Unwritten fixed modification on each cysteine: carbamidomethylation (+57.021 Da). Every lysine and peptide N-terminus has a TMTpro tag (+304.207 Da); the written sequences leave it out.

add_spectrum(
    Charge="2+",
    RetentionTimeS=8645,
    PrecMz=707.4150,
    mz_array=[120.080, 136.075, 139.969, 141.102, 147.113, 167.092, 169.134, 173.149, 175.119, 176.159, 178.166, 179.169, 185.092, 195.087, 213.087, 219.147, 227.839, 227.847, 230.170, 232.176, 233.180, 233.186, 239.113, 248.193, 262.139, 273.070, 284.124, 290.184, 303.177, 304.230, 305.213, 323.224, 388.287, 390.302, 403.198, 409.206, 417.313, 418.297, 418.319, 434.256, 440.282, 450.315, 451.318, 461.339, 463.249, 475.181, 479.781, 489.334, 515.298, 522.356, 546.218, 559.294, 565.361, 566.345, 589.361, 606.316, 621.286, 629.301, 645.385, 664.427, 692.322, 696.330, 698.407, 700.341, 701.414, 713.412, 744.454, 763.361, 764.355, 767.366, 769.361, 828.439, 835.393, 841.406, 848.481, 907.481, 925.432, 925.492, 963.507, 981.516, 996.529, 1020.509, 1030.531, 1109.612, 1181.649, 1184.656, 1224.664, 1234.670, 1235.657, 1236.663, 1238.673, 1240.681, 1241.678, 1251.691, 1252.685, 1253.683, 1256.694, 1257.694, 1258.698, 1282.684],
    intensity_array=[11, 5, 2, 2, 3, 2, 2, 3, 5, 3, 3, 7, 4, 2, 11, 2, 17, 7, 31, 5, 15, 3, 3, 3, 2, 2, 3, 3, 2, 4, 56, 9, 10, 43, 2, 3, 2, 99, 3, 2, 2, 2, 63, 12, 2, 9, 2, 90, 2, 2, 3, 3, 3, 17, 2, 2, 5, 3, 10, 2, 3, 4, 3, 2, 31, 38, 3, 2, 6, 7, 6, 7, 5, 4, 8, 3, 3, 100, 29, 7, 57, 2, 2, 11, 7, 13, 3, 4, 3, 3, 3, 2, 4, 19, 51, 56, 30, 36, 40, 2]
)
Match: LAPDFDK, confident
Modified residues: only the fixed ones; Elemental formula: C53[13C]14H106N10[15N]4O18; Calculated monoisotopic mass: 1412.8161 Da; Precursor error: -0.4 ppm; Explained intensity: 56%; Cleavages seen: 6 of 6; Protein match: Dynamin-like GTPase OPA1, mitochondrial (OPA1, O60313); Taxon: Homo sapiens; Precursor neutral mass: 1412.815 Da; Residues whose order the peaks leave open: none
Explained peaks: y5 (925.492), b1 (418.297), b2 (489.334), y1 (451.318), y6 (996.529), tag ion (305.213), a1 (390.302), y3 (713.412), b4 (701.414), b6 (963.507), y2 (566.345), a2 (461.339), imm F (120.080), int. PD (213.087), int. PDFD (475.181), b5 (848.481), y4 (828.439), int. PD-CO (185.092), y5-H2O (907.481), parent-H2O++ (698.407), int. APD (284.124), y5++ (463.249)

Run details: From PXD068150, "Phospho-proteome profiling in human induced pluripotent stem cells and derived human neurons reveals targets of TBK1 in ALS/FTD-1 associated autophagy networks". The material is from Homo sapiens. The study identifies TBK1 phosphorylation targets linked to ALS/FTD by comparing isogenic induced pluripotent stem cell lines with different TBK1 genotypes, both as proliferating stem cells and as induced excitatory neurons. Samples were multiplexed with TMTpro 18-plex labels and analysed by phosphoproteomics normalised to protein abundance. Cell pellets lysed in guanidine HCl, reduced, alkylated, LysC/trypsin digested, TMTpro 18-plex labelled and pooled; TiO2 phosphopeptide enrichment with flow-through kept; high-pH reversed-phase fractionation; Orbitrap LC-MS/MS with HCD MS2. Recorded for this sample: method: TMTpro 18-plex, Orbitrap HCD MS2. The proteins underwent trypsin digestion. Fragmentation | HCD.